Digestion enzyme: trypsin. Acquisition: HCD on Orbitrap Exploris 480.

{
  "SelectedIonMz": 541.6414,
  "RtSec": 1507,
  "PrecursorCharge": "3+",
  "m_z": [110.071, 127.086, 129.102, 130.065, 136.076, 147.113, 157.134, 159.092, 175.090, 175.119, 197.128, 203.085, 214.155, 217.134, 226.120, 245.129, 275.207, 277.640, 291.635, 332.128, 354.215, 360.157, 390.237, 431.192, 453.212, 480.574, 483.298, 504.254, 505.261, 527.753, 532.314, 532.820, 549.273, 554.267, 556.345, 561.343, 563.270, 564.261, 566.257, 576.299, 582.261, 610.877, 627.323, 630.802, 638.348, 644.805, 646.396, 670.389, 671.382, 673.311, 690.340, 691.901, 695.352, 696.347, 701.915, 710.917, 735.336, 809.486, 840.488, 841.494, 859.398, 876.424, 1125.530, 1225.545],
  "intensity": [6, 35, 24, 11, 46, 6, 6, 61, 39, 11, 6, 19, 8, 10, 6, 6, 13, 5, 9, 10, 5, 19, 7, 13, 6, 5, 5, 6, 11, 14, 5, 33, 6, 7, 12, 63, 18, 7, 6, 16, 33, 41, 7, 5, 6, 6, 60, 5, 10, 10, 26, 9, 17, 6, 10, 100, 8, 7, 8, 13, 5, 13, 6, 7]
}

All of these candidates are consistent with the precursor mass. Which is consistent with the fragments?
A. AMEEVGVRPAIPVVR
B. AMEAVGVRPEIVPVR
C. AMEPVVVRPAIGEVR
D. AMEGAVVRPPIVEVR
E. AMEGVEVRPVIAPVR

B. Matching the b and y ions to the spectrum gives 5 for A, 9 for B, 6 for C, 7 for D and 5 for E.

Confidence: firm, 99%
Annotation: a2 (175.09); y1 (175.12); b2 (203.09); b3 (332.13); y3-NH3 (354.22); int(MEAV) (431.19); y8++ (483.30); y10++ (561.34); y11++ (610.88); y12++ (646.40); y13-H2O++ (701.92); y13++ (710.92); y7 (809.49)
Likely co-fragmented peptide: NKDSHIPFDAYWNADDKK/4 at m/z 541.75, with y1 (147.11); y2 (275.21); y3 (390.24); y4 (505.26); y5 (576.30); b5 (582.26); y6 (690.34); y7 (876.42); b10 (1125.53); y10 (1225.55)